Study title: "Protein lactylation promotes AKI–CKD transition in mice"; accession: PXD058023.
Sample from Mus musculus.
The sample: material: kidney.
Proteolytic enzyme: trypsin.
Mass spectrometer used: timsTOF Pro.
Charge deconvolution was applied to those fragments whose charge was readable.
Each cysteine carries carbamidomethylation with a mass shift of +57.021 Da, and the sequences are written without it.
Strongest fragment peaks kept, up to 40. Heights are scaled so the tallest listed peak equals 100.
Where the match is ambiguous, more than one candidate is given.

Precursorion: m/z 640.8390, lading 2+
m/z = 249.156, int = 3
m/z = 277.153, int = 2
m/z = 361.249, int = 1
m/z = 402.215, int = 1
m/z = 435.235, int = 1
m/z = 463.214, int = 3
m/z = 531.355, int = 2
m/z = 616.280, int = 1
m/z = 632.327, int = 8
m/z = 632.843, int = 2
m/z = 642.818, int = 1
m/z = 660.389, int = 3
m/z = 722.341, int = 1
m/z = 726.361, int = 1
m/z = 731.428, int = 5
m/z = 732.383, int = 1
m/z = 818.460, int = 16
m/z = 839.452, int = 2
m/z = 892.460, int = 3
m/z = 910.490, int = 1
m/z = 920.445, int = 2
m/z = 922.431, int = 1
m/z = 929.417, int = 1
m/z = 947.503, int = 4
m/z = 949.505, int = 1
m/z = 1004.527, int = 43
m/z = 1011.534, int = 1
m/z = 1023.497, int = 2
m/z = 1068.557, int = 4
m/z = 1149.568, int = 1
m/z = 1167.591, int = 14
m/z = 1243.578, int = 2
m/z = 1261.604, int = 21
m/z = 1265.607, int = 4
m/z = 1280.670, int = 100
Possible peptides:
* IYGESAEAVK[hydroxyisobutyryl]K, 0.85
Mods: hydroxyisobutyrylation on K10
Elemental formula: C57H93N13O20
Theoretical neutral mass: 1279.6660 Da
Cleavages seen: 8 of 10
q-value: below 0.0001
Source protein: RNA-binding protein FXR1 (Fxr1, Q61584)
Organism: Mus musculus
Peak labels:
m/z = 249.156, int = 3, annotation = a2
m/z = 277.153, int = 2, annotation = b2
m/z = 361.249, int = 1, annotation = y2
m/z = 402.215, int = 1, annotation = unassigned
m/z = 435.235, int = 1, annotation = unassigned
m/z = 463.214, int = 3, annotation = b4
m/z = 531.355, int = 2, annotation = y4
m/z = 616.280, int = 1, annotation = unassigned
m/z = 632.327, int = 8, annotation = precursor-NH3++
m/z = 632.843, int = 2, annotation = unassigned
m/z = 642.818, int = 1, annotation = unassigned
m/z = 660.389, int = 3, annotation = y5
m/z = 722.341, int = 1, annotation = unassigned
m/z = 726.361, int = 1, annotation = unassigned
m/z = 731.428, int = 5, annotation = y6
m/z = 732.383, int = 1, annotation = unassigned
m/z = 818.460, int = 16, annotation = y7
m/z = 839.452, int = 2, annotation = unassigned
m/z = 892.460, int = 3, annotation = unassigned
m/z = 910.490, int = 1, annotation = unassigned
m/z = 920.445, int = 2, annotation = b9
m/z = 922.431, int = 1, annotation = unassigned
m/z = 929.417, int = 1, annotation = unassigned
m/z = 947.503, int = 4, annotation = y8
m/z = 949.505, int = 1, annotation = unassigned
m/z = 1004.527, int = 43, annotation = y9
m/z = 1011.534, int = 1, annotation = unassigned
m/z = 1023.497, int = 2, annotation = unassigned
m/z = 1068.557, int = 4, annotation = unassigned
m/z = 1149.568, int = 1, annotation = y10-H2O
m/z = 1167.591, int = 14, annotation = y10
m/z = 1243.578, int = 2, annotation = unassigned
m/z = 1261.604, int = 21, annotation = unassigned
m/z = 1265.607, int = 4, annotation = unassigned
m/z = 1280.670, int = 100, annotation = precursor